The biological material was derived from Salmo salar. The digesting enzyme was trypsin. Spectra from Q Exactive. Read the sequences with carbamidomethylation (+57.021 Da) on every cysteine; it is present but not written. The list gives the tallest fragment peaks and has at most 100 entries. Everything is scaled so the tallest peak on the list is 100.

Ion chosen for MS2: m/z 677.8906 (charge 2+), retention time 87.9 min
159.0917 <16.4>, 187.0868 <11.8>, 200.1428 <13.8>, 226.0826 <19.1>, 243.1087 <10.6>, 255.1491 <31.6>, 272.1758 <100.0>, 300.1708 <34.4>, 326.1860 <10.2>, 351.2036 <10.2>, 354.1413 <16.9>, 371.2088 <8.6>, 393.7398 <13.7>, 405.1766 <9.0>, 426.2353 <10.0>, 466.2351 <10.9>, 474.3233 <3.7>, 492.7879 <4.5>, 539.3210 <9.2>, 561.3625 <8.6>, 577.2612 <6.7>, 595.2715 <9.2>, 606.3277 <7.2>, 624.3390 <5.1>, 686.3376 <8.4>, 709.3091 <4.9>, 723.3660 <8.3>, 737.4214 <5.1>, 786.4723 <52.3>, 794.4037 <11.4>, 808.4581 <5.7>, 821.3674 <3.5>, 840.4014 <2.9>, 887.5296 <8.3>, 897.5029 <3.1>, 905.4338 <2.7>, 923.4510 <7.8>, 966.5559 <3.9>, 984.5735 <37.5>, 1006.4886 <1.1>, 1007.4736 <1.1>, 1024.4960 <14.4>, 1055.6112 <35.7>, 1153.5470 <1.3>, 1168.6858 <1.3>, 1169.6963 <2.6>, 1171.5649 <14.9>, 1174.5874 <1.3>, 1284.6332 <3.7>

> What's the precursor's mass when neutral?
Using (m/z − 1.00728) × 2, the mass is 1353.767 Da.

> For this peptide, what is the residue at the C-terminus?
K, lysine.

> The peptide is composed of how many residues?
It has 12 residues.

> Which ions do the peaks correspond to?
ion	m/z
y4	474.3233
y5 +S	561.3625
y7 +PQ	786.4723
y7++	393.7398
y8 +T	887.5296
y9 +P	984.5735
y9++	492.7879
y10 +A	1055.6112
y11 +I	1168.6858
b2 +WI	300.1708
b3 +A	371.2088
y9-H2O	966.5559
a2	272.1758
internal PQSL	426.2353
internal PQSLI	539.3210
internal PTPQSL	624.3390
W immonium	159.0917

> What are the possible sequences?
WIAPTPQSLITK
Est. probability: 0.99
Competing matches: none

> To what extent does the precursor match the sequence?
Calculated m/z: 677.8901; error: +0.7 ppm.